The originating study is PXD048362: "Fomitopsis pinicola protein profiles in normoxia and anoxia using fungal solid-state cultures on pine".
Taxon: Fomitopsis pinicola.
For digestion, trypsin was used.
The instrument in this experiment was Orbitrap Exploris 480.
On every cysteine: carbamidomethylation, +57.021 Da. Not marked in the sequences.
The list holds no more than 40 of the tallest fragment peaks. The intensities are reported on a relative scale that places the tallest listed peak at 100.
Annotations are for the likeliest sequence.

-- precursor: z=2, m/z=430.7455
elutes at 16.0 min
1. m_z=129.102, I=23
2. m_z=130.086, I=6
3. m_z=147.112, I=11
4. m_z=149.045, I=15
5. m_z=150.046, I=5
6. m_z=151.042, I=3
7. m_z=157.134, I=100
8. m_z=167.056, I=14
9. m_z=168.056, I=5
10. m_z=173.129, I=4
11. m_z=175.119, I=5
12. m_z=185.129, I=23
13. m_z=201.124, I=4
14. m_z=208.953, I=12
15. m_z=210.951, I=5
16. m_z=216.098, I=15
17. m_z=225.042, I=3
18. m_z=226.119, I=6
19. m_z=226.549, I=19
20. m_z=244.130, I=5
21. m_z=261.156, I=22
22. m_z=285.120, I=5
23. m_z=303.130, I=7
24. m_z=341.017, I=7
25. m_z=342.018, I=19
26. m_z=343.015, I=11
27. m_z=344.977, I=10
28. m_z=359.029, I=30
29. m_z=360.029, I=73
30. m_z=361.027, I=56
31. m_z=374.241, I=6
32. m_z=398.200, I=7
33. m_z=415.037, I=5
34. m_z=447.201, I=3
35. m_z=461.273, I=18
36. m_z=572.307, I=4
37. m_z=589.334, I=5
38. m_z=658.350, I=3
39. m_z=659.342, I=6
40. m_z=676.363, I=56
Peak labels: 157.134 -> a2, 676.363 -> y6, 129.102 -> y1-18, 185.129 -> b2, 261.156 -> y2, 461.273 -> y4, 216.098 -> int SQ, 147.112 -> y1, 303.130 -> int SQS, 659.342 -> y6-17, 374.241 -> y3, 130.086 -> y1-17, 589.334 -> y5, 285.120 -> int SQS-18, 244.130 -> y2-17, 201.124 -> int LS, 173.129 -> int LS-28, 572.307 -> y5-17, 658.350 -> y6-18
Best hit: ALSQSLNK [99%]
PTMs: none | Cleavages seen: 6 of 7 | Precursor neutral mass: 859.476 Da | Stretches of unproven order: A1-L2